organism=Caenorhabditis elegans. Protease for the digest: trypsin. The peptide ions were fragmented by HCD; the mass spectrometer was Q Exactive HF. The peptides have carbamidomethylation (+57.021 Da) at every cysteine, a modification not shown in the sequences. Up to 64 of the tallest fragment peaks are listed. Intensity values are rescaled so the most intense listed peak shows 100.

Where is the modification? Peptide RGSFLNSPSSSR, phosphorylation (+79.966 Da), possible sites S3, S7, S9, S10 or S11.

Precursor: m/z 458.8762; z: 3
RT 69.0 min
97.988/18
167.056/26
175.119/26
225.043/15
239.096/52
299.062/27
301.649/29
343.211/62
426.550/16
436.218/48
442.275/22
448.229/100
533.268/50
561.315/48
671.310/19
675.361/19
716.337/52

When tested against y4 at 436.218 and y5 at 533.268, the placement at S7 holds and the placement at S9 does not. There is a fit between y4 at 436.218 and y5 at 533.268 and S7, and none between y4 at 436.218 and y5 at 533.268 and S10. The signal assigned to b4 at 448.229, b5 at 561.315 and b6 at 675.361 is compatible with S7 and not with S3. It sits on S7: RGSFLNS[+79.9663]PSSSR.

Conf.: 99%
What each peak is:
* 175.12 = y1
* 436.22 = y4
* 533.27 = y5
* 448.23 = b4
* 561.32 = b5
* 675.36 = b6
* 301.65 = y6-H3PO4++
* 716.34 = y7-H3PO4